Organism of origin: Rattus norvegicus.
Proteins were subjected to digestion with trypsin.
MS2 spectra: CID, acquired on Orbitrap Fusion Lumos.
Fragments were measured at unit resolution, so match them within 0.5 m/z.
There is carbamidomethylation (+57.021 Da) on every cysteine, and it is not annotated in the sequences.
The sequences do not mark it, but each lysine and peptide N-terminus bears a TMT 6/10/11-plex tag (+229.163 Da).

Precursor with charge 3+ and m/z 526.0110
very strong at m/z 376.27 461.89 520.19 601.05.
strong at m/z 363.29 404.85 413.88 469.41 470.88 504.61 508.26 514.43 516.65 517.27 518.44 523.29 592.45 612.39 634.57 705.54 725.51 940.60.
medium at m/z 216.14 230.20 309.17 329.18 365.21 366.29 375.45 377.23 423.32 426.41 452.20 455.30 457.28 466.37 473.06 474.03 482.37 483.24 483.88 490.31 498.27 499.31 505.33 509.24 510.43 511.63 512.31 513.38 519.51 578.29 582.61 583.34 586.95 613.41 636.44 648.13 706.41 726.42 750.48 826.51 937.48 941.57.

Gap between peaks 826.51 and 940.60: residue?
Gap: 114.09 | Match: asparagine (N) | Residue mass: 114.04

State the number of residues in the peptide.
The peptide is 10 residues long.

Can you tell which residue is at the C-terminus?
It is lysine (K).

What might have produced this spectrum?
VGILLTNLFK (0.99)

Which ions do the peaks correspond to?
329.18 [b1]; 363.29 [b5++]; 376.27 [y1]; 377.23 [y1 isotope]; 404.85 [b6-H2O++]; 413.88 [b6++]; 426.41 [y5++]; 461.89 [b7-H2O++]; 470.88 [b7++]; 505.33 [y2-H2O]; 520.19 [p-H2O+++]; 523.29 [y2]; 586.95 [y8-H2O++]; 601.05 [b9++]; 612.39 [b4]; 613.41 [b4 isotope]; 636.44 [y3]; 725.51 [b5]; 726.42 [b5 isotope]; 750.48 [y4]; 826.51 [b6]; 940.60 [b7]; 941.57 [b7 isotope]

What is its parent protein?
Exportin-2 (Cse1l, A0ABK0L107), residues 550 to 559.

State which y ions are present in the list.
y1, y2, y3, y4 and y5.

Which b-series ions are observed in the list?
b1, b4, b5, b6, b7 and b9.

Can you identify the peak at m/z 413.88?
That peak, m/z 413.88, is b6++: the first 6 residues (VGILLT), charge 2+.